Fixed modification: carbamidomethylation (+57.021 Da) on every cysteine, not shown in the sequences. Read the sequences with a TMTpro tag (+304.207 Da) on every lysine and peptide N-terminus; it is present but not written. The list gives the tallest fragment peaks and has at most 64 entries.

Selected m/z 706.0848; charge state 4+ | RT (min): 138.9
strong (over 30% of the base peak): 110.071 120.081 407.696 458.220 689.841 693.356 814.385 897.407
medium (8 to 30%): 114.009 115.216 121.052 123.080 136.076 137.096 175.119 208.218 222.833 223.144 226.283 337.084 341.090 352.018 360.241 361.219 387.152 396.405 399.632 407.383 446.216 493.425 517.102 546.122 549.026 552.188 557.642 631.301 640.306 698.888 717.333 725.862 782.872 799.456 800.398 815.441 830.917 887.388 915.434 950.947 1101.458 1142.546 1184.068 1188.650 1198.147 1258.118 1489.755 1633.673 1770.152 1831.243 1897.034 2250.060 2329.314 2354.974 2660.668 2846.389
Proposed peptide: LCDFGSASHVADNDITPY[+79.9663]LVSR
Confidence: 0.99
Modifications: phosphorylation on Y18
Error: -0.5 ppm
Backbone bonds with an ion: 11 of 21
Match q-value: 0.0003
Measured neutral mass: 2820.310 Da
Order not shown by the fragments: L1-D3, F4-S8, A11-D12, N13-D14, Y18-L19, V20-S21
Fragment ions:
175.119  y1
361.219  y3
717.333  y5
814.385  y6
407.696  y6(2+)
915.434  y7
458.220  y7(2+)
693.356  b3
1142.546  b8
640.306  b9(2+)
689.841  b10(2+)
782.872  b12(2+)
897.407  b14(2+)
631.301  b9-H2O(2+)
341.090  int PY[+79.9663]
110.071  imm. H
120.081  imm. F
136.076  imm. Y

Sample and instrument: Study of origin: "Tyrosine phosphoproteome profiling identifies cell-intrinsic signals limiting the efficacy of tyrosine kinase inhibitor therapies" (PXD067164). The analysed material came from Homo sapiens. Digestion protease: trypsin. Peptides were fragmented with HCD and the spectra were recorded on Orbitrap Exploris 480.